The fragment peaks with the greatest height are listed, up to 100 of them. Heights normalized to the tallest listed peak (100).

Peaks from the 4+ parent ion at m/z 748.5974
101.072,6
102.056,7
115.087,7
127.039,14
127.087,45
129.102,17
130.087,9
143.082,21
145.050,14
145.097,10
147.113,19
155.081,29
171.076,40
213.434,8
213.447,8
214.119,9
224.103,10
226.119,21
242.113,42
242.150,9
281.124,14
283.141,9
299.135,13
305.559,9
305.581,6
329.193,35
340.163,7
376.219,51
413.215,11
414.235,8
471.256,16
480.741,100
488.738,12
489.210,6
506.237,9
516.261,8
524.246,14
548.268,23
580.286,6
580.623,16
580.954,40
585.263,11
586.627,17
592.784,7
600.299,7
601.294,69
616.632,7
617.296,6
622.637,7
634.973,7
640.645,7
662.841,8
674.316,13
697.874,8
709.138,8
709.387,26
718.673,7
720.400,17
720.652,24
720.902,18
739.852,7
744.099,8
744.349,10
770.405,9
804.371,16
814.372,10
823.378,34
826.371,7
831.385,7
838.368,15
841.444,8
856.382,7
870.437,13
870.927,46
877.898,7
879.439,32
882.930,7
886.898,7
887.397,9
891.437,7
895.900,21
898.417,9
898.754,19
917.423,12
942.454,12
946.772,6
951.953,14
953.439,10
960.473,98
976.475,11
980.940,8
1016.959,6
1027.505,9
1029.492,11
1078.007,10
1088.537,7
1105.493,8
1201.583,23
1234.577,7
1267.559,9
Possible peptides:
1. GPSGPQGP[Oxidation]SGPP[Oxidation]GP[Oxidation]KGNSGEP[Oxidation]GAP[Oxidation]GNKGDTGAK | 0.40
2. GPSGPQGPSGP[Oxidation]P[Oxidation]GP[Oxidation]KGNSGEP[Oxidation]GAP[Oxidation]GNKGDTGAK | 0.15
3. GPSGPQGP[Oxidation]SGP[Oxidation]P[Oxidation]GPKGNSGEP[Oxidation]GAP[Oxidation]GNKGDTGAK | 0.10
4. something else | 0.35
Observed mass: 2990.360 Da
Fragment matches (top candidate):
101.07,immonium Q
102.06,immonium E
127.09,a2
129.10,y1-H2O
130.09,y1-NH3
143.08,int. GP[Oxidation]-CO
147.11,y1
155.08,b2
171.08,int. GP[Oxidation]
214.12,a3
224.10,b3-H2O
226.12,int. PQ
242.11,b3
242.15,int. P[Oxidation]K
281.12,b4-H2O
283.14,int. GPQ
299.14,b4
340.16,int. GPQG
376.22,y4
413.22,int. P[Oxidation]KGN
480.74,y10 2+
506.24,b6-H2O
516.26,y11 2+
524.25,b6
548.27,y6
585.26,int. P[Oxidation]GNKGD
592.78,y13-NH3 2+
601.29,y13 2+
718.67,y23 3+
744.10,prec-H2O 4+
744.35,prec-H2O 4+ 13C
804.37,y26 3+
814.37,y18-H2O 2+
823.38,y18 2+
831.39,b19 2+
838.37,b10
886.90,b20-H2O 2+
887.40,b20-H2O 2+ 13C
895.90,b20 2+
898.42,y29 3+
898.75,y29 3+ 13C
917.42,y30 3+
960.47,y10
980.94,b22 2+
1088.54,y12
1105.49,b13
1201.58,y13
1234.58,y27 2+

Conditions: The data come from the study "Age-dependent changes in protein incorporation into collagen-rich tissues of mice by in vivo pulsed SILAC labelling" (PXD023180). The specimen is from Mus musculus. The sample: treatment: pulsed SILAC heavy lysine diet. Cleaved with trypsin. The spectra were recorded with HCD fragmentation.